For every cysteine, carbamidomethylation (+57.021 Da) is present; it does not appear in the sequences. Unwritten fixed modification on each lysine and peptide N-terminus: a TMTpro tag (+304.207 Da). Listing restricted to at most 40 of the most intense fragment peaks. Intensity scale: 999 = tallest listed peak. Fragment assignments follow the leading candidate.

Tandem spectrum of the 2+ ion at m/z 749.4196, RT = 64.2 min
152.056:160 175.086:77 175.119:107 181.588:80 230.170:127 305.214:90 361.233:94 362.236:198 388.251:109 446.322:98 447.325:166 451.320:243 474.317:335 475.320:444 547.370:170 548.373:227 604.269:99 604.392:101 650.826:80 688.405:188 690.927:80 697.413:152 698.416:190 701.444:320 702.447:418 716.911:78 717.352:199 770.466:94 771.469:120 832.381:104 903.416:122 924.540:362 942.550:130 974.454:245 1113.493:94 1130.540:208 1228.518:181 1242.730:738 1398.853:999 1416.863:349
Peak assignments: {"y1 +K": 451.320, "y2 +P": 548.373, "y4 +PG": 702.447, "b1 +G": 362.236, "b2 +I": 475.320, "y5-H3PO4": 771.469, "b5-H3PO4": 698.416, "a2": 447.325, "whole tag": 305.214}
Top candidate: GIPGS[Phospho]PGPK
Posterior probability: 0.99
PTMs: phosphorylation on S5
Monoisotopic mass: 1496.8249 Da
Mass error: -0.2 ppm
Bond coverage: 5 of 8
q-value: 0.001
Protein match: Collagen alpha-1(IX) chain (Col9a1, Q05722)
Protein positions: 526-534
Species: Mus musculus
Measured neutral mass: 1496.825 Da
Residues the ladder does not order: P3-S5, P6-G7

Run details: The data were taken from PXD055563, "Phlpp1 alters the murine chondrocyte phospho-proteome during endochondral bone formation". Source organism: Mus musculus. Sample conditions: material: chondrocytes; extract: phosphopeptide enriched (Fe-NTA); fraction: 02. For digestion, trypsin was used. Instrument used: Orbitrap Fusion Lumos.